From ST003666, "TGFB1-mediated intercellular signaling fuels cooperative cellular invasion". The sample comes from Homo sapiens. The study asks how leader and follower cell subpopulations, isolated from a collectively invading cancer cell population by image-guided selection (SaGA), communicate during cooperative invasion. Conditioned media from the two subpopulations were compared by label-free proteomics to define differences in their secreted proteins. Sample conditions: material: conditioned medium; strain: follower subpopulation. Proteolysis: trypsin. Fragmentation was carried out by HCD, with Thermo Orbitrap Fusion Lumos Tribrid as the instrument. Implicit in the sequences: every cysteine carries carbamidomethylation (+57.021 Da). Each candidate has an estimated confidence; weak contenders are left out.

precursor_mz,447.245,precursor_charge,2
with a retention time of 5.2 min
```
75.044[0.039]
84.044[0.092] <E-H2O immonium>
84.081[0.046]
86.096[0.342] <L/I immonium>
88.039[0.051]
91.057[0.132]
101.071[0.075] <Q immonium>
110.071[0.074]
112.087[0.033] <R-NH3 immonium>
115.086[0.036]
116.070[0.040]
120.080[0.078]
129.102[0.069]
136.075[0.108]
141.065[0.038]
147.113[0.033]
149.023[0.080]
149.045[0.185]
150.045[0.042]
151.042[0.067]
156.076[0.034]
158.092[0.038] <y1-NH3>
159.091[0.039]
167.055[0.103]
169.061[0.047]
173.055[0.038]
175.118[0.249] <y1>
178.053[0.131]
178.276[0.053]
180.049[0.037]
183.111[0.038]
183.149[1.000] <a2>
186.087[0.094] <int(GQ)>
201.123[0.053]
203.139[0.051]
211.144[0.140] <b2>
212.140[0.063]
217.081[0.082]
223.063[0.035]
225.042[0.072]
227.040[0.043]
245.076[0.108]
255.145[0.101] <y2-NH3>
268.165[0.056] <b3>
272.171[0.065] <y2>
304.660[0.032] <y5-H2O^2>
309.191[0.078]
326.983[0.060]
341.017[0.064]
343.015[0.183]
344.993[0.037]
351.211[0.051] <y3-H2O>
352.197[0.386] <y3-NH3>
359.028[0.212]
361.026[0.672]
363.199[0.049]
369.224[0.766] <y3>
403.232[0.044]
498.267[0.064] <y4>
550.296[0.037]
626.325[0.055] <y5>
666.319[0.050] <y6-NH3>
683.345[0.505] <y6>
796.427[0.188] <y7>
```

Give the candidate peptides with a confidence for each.
PLGQEPPR
Chance of being right: 99%

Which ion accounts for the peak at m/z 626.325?
The ion y5 accounts for m/z 626.325: the last 5 residues (QEPPR), charge 1+.